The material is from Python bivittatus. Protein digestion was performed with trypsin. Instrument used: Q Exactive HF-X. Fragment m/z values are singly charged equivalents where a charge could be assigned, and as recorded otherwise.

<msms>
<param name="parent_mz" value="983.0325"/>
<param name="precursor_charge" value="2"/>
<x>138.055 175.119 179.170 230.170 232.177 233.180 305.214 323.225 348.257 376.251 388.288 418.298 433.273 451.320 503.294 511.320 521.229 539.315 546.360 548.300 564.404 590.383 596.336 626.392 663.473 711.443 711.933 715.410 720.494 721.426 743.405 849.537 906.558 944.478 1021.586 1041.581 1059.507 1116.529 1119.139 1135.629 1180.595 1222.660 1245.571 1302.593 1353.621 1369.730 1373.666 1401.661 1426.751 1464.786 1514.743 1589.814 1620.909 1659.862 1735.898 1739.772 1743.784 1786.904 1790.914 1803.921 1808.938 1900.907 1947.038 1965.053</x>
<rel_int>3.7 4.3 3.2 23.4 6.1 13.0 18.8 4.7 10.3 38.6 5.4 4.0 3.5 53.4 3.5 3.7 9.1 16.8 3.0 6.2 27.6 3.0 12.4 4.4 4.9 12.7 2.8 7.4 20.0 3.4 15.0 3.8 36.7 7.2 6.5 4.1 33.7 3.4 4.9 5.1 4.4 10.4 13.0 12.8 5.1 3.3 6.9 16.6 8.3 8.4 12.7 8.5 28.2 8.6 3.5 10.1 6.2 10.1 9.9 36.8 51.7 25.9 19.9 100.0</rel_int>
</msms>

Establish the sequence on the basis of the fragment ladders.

The precursor's neutral mass is 1964.050 Da, given m/z 983.0325 and charge 2+.

Take water plus a proton (19.018) as the start and read the y series from the C-terminus:
y1 451.320: +432.302 = K(+304.21)
y2 564.404: +113.084 = L/I
y3 663.473: +99.069 = V
y4 720.494: +57.021 = G
y5 849.537: +129.043 = E
y6 906.558: +57.021 = G
y7 1021.586: +115.028 = D
y8 1135.629: +114.043 = N
y9 1222.660: +87.031 = S
y10 1369.730: +147.070 = F
y11 1426.751: +57.021 = G
y12 1589.814: +163.063 = Y
Subtracting the last y ion from MH+: 375.24 = A with the terminal +304.21

For the b series, read from the N-terminus and start from a proton (1.007):
b1 376.251: +375.244 = A with the terminal +304.21
b2 539.315: +163.064 = Y
b3 596.336: +57.021 = G
b4 743.405: +147.069 = F
b6 944.478: +201.073 = a gap that could be N + S
b7 1059.507: +115.029 = D
b8 1116.529: +57.022 = G
b9 1245.571: +129.042 = E
b10 1302.593: +57.022 = G
b11 1401.661: +99.068 = V
b12 1514.743: +113.082 = L/I
The last b ion falls 432.30 short of MH+ minus water, which corresponds to K(+304.21)

The matched peptide reads [TMTpro]-AYGFSNDGEGVLK[TMTpro] and has a calculated mass of 1964.050 Da. The ladders do not distinguish L from I.

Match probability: 0.99
Identified fragments: 305.214: intact tag; 348.257: a1; 376.251: b1; 451.320: y1; 511.320: a2; 539.315: b2; 564.404: y2; 596.336: b3; 663.473: y3; 715.410: a4; 720.494: y4; 743.405: b4; 849.537: y5; 906.558: y6; 944.478: b6; 1021.586: y7; 1059.507: b7; 1116.529: b8; 1135.629: y8; 1222.660: y9; 1245.571: b9; 1302.593: b10; 1369.730: y10; 1373.666: a11; 1401.661: b11; 1426.751: y11; 1514.743: b12; 1589.814: y12; 1965.053: parent